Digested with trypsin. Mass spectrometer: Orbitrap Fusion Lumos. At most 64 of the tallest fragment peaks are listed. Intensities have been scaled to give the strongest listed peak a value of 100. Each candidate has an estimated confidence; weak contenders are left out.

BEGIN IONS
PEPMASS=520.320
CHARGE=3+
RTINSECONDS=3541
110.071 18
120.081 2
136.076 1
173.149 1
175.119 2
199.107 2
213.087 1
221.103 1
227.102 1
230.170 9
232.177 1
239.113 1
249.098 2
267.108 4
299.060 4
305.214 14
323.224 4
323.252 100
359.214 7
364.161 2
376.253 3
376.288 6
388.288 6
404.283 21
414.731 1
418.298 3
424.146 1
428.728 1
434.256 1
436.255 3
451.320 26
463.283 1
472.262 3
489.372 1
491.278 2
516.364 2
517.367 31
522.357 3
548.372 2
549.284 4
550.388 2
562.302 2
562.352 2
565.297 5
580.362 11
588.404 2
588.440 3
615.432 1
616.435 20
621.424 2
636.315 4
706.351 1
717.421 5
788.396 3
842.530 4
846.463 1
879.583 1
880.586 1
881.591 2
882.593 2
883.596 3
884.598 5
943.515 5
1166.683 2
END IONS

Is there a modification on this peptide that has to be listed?
Yes: a TMTpro tag on the N-terminus and a TMTpro tag on K8.

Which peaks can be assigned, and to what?
451.320 is y1+ +K(tmtpro), 580.362 is y2+ +E, 717.421 is y3+ +H, 359.214 is y3++, 846.463 is y4+ +E, 943.515 is y5+ +P, 472.262 is y5++, 404.283 is b1+ +(tmtpro)-V, 517.367 is b2+ +L, 616.435 is b3+ +V, 842.530 is b5+ +PE, 562.352 is y2-H2O+, 414.731 is y4-H2O++, 376.288 is a1+, 489.372 is a2+, 588.440 is a3+, 199.107 is internal PE-CO, 227.102 is internal PE, 239.113 is internal EH-CO, 249.098 is internal EH-H2O, 267.108 is internal EH, 364.161 is internal PEH, 110.071 is imm H, 305.214 is intact tag

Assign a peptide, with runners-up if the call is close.
(tmtpro)-VLVPEHEK(tmtpro) (0.99)

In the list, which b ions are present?
b1, b2, b3 and b5.

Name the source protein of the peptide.
Prolyl endopeptidase (Prep, Q9QUR6), residues 328 to 335.

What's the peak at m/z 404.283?
The peak at m/z 404.283 belongs to b1+, i.e. the first residue (V), charge 1+.

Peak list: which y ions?
y1, y2, y3, y4 and y5.